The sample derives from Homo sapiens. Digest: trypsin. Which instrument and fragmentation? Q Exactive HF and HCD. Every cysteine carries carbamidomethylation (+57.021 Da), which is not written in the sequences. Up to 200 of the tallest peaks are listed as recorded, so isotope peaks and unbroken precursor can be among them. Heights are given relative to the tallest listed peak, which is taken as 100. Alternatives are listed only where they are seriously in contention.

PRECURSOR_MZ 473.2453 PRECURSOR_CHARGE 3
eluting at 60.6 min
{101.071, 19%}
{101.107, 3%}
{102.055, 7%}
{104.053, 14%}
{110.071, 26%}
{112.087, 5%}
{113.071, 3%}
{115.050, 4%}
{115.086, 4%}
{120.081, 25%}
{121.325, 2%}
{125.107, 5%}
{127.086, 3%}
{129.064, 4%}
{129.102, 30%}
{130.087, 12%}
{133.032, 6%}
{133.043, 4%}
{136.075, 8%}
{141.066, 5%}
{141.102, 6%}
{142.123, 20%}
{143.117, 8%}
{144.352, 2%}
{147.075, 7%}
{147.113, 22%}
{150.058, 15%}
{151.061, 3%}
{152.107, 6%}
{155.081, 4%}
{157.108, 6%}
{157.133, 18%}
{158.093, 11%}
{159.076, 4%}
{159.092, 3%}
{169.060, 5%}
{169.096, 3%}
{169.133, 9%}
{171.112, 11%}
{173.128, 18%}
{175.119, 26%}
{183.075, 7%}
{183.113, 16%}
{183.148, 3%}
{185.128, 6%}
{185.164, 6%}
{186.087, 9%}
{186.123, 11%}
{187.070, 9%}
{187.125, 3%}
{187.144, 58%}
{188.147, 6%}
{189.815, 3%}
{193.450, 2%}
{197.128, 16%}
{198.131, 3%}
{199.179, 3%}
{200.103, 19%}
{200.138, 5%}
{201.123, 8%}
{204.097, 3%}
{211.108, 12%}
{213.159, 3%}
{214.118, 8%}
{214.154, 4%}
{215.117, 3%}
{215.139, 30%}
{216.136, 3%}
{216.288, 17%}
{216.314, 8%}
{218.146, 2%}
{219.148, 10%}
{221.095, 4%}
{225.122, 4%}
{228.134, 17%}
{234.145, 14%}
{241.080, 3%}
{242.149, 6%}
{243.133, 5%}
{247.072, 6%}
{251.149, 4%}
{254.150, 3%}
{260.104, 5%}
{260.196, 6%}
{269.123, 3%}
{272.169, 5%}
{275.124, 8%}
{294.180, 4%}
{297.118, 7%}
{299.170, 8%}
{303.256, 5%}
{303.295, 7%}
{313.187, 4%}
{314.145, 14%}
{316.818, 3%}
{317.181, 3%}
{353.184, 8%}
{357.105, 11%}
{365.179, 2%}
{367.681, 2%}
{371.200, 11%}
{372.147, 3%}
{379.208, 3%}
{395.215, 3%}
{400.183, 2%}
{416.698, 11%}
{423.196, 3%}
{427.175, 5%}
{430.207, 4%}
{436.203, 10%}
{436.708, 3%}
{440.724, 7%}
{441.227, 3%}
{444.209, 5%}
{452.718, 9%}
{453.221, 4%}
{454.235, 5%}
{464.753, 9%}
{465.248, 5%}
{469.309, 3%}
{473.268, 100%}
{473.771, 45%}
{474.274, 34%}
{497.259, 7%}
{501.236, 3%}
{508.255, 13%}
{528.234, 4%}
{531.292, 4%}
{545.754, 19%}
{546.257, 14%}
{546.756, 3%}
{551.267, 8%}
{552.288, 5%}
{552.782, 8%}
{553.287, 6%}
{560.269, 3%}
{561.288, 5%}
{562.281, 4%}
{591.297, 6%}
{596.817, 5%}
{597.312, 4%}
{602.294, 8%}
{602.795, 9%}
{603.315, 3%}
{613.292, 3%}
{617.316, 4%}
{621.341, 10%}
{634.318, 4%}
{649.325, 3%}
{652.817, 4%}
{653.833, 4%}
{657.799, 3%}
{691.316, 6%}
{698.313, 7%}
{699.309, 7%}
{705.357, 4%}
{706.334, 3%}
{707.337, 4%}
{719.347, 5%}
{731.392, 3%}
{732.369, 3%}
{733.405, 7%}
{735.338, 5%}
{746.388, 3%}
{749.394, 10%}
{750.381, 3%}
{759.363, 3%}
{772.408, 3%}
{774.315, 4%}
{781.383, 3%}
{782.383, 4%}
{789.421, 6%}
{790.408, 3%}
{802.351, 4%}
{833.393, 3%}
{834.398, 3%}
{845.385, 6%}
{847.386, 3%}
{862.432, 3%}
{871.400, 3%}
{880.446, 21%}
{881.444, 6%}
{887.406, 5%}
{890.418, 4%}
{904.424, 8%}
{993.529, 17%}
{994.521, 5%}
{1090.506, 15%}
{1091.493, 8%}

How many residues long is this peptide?
It has 14 residues.

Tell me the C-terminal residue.
Alanine (A).

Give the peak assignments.
147.075 is y2 +GA | 204.097 is y3 +G | 317.181 is y4 +L | 454.235 is y5 +H | 591.297 is y6 +H | 719.347 is y7 +Q | 904.424 is y9 +GQ | 452.718 is y9++ | 1090.506 is y11 +GE | 545.754 is y11++ | 602.294 is y12++ +I | 652.817 is y13++ +T | 215.139 is b2 +LT | 551.267 is b10++ | 129.064 is y2-H2O | 186.087 is y3-H2O | 299.170 is y4-H2O | 887.406 is y9-NH3 | 444.209 is y9-NH3++ | 197.128 is b2-H2O | 187.144 is a2 | 228.134 is internal LGG | 314.145 is internal GQQ | 372.147 is internal GEGQ | 101.071 is immonium Q | 102.055 is immonium E | 110.071 is immonium H | 188.147 is a2 isotope | 198.131 is b2-H2O isotope | 453.221 is y9++ isotope | 546.257 is y11++ isotope | 546.756 is y11++ 2nd isotope | 602.795 is y12++ isotope

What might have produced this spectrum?
LTIGEGQQHHLGGA
Certainty: near certain

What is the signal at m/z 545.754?
Ion y11++ is the peak at m/z 545.754: the last 11 residues (GEGQQHHLGGA), charge 2+.